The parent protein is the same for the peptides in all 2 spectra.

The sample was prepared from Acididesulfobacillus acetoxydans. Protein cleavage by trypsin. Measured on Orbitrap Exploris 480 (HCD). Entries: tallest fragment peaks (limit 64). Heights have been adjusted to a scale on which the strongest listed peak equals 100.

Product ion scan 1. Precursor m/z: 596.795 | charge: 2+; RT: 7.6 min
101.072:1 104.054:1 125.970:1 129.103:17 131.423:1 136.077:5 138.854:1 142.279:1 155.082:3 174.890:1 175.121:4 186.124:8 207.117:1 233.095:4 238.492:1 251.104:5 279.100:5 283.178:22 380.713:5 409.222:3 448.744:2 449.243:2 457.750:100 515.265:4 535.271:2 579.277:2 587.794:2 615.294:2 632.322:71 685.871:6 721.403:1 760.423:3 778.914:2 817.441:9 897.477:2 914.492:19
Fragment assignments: 101.072 -> imm. Q, 104.054 -> imm. M, 136.077 -> imm. Y, 155.082 -> internal-PG, 175.121 -> y1+, 186.124 -> internal-GK, 251.104 -> a2+, 279.100 -> b2+, 283.178 -> internal-PGK, 380.713 -> y6++, 409.222 -> y7++, 448.744 -> y8-H2O++, 449.243 -> y8-NH3++, 457.750 -> y8++, 515.265 -> y9++, 535.271 -> y4+, 587.794 -> precursor-H2O++, 615.294 -> y5-NH3+, 632.322 -> y5+, 760.423 -> y6+, 817.441 -> y7+, 897.477 -> y8-NH3+, 914.492 -> y8+
What it could be:
#1 YDPGKPTMQR: 99%

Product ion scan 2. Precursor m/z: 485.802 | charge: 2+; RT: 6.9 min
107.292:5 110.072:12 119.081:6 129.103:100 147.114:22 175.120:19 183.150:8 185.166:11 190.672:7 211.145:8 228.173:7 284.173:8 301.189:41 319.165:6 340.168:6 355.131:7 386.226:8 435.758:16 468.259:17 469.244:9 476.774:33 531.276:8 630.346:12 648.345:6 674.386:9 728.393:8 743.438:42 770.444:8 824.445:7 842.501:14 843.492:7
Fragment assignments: 129.103 -> y1-H2O+, 147.114 -> y1+, 211.145 -> b2-NH3+, 228.173 -> b2+, 301.189 -> y3+, 531.276 -> y5+, 630.346 -> y6+, 743.438 -> y7+, 842.501 -> y8+
What it could be:
#1 KVIVTEPGK: 99%

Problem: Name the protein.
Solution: Bacterial capsule synthesis protein PGA_cap YfkN (DEACI_0585, A0A8S0WNU7).

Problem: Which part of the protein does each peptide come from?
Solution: YDPGKPTMQR (456-465), KVIVTEPGK (788-796).

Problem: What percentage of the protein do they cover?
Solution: Sequence coverage: 19/1217 residues, 2%.